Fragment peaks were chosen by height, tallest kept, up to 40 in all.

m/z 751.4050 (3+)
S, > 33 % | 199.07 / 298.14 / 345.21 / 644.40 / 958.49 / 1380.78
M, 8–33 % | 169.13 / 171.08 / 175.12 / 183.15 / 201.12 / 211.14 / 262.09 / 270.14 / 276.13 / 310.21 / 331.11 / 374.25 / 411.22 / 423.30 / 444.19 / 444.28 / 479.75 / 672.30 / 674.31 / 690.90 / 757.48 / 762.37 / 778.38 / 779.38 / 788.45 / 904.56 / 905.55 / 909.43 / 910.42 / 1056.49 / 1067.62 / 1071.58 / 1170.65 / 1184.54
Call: [Delta:H(2)C(2)]-DGVINM[Oxidation]SIPIVLPVSADDKAR [probable]
PTMs: an acetaldehyde adduct on the N-terminus and oxidation on M6
Precursor mass error: +2.2 ppm
Explained intensity: 61%
Bonds covered: 11 of 20
Neutral mass: 2251.193 Da
Order not fixed by the main ion series: D1-G2, N5-M6, S7-I8, P9-I10, P13-V14, S15-D18, K19-A20
Fragment ions: 171.08 is a2, 175.12 is y1, 183.15 is int(IP-CO), 199.07 is b2, 201.12 is int(SI), 211.14 is int(IP), 262.09 is int(NM[Oxidation]), 270.14 is a3, 298.14 is b3, 310.21 is int(PIV), 374.25 is y3, 411.22 is b4, 423.30 is int(IPIV), 479.75 is y9^2, 672.30 is b6, 690.90 is y13^2, 762.37 is y7, 958.49 is y9, 1071.58 is y10, 1170.65 is y11, 1380.78 is y13

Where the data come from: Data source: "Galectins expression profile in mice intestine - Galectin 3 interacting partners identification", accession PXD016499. The sample is from Mus musculus. Enzyme used for proteolysis: trypsin. Fragment ions were generated by HCD.